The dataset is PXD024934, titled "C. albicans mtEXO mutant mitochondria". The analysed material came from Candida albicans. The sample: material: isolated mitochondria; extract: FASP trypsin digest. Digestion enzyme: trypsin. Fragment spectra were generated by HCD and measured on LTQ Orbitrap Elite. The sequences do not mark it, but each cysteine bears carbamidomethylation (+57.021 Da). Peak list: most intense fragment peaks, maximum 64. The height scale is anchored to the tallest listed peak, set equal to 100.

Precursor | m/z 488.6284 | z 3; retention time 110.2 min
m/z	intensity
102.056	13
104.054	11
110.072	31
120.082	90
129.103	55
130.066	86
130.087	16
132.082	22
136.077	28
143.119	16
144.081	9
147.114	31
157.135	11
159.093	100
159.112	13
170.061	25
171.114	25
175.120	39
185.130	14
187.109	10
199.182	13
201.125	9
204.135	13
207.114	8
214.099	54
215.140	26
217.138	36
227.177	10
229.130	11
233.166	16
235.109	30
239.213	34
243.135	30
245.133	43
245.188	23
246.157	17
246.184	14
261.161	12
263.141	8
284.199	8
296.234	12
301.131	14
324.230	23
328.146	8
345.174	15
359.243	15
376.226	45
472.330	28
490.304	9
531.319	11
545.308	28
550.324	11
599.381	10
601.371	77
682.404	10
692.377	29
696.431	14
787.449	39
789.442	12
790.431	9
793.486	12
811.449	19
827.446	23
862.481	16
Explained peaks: 102.056 immonium E, 110.072 immonium H, 175.120 y1, 215.140 a2, 243.135 b2, 682.404 y6, 811.449 y7
Assignment: IEIALIEASHVLR
Match probability: 90%
Other contenders: none found
Mods: none
Molecular formula: C66H114N18O19
Precursor mass error: +8.6 ppm
Explained intensity: 11%
Protein match: Protein arginine methyltransferase NDUFAF7 (CAALFM_CR07200WA, A0A1D8PTF3)
Organism: Candida albicans
Order not fixed by the main ion series: I1-E2, I3-I6, A8-L12